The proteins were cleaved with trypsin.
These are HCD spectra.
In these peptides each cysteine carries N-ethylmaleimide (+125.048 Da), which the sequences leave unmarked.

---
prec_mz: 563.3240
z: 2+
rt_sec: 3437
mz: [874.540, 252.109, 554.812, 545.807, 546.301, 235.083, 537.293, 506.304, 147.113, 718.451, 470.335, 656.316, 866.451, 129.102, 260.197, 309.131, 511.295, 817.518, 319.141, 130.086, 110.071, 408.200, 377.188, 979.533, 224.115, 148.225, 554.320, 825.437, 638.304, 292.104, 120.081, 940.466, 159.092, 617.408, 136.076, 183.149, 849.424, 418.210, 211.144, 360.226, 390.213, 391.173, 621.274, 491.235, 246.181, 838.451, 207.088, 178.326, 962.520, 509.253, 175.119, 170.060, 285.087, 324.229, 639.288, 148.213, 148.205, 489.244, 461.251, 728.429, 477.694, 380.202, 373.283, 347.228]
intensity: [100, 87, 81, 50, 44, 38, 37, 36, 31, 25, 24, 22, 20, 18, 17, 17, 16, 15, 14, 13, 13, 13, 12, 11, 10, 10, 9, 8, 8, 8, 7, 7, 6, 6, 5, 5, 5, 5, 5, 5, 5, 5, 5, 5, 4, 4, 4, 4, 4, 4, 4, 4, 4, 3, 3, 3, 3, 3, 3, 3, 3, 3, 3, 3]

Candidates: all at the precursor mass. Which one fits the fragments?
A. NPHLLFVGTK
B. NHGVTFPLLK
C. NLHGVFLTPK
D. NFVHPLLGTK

(B)

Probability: 99%
Peak annotations: 110.071: imm(H), 120.081: imm(F), 129.102: y1-H2O, 130.086: y1-NH3, 147.113: y1, 183.149: internal PL-CO, 211.144: internal PL, 224.115: a2, 235.083: b2-NH3, 252.109: b2, 260.197: y2, 292.104: b3-NH3, 309.131: b3, 324.229: internal PLL, 373.283: y3, 377.188: b7++, 380.202: a4, 391.173: b4-NH3, 408.200: b4, 470.335: y4, 491.235: b5-H2O, 506.304: y9++, 509.253: b5, 554.320: precursor-H2O++, 554.812: precursor-NH3++, 617.408: y5, 638.304: b6-H2O, 639.288: b6-NH3, 656.316: b6, 718.451: y6, 817.518: y7, 849.424: b8-NH3, 866.451: b8, 874.540: y8, 979.533: b9